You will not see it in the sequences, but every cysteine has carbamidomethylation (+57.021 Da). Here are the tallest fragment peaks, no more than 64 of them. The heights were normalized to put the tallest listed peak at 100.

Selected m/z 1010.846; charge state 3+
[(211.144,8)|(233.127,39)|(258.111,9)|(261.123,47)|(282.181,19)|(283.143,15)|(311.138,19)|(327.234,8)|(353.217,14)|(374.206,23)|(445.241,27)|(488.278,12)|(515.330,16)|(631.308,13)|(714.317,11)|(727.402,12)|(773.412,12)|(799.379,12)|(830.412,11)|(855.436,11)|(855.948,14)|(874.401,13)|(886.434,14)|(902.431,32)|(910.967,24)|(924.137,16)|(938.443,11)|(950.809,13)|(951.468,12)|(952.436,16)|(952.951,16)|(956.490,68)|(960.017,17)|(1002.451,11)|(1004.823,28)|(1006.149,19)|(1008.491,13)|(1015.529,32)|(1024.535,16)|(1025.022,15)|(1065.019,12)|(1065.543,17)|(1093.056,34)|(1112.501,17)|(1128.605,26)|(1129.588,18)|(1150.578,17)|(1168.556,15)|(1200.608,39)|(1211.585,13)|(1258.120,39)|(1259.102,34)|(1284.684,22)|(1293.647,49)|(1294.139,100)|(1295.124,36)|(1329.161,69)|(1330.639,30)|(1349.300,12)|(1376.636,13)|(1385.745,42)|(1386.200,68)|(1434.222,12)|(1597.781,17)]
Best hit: YPLAADTNHEVSREYGVLIEEEGVALR (99%)
Calculated monoisotopic mass: 3029.5094 Da
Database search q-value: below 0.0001
Protein match: 2-cys peroxiredoxin (BATR1942_04875, A0ABM5LVR2)
Position in protein: 102-128
Fragment ions: 515.330 (y(5)), 773.412 (y(7)), 1015.529 (y(9)), 1128.605 (y(10)), 960.017 (y(17)++), 1024.535 (y(18)++), 1093.056 (y(19)++), 1200.608 (y(21)++), 1258.120 (y(22)++), 1293.647 (y(23)++), 1329.161 (y(24)++), 924.137 (y(25)+++), 1434.222 (y(26)++), 956.490 (y(26)+++), 261.123 (b(2)), 374.206 (b(3)), 445.241 (b(4)), 631.308 (b(6)), 1112.501 (b(10)), 1211.585 (b(11)), 902.431 (b(16)++), 1008.491 (b(18)++), 1065.019 (b(19)++), 233.127 (a(2)), 1004.823 (p-H2O+++), 211.144 (int. PL), 282.181 (int. PLA), 353.217 (int. PLAA), 1294.139 (y(23)++ isotope)

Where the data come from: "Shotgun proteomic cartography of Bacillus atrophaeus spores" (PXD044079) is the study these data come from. The biological material was derived from Bacillus atrophaeus ATCC 9372. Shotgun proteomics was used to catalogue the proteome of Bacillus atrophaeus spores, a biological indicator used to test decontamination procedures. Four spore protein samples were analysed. Experimental condition: strain: ATCC 9372; material: spores; extract: SDS-PAGE single band, trypsin digest. The proteins were cleaved with trypsin. Acquired on Q Exactive HF.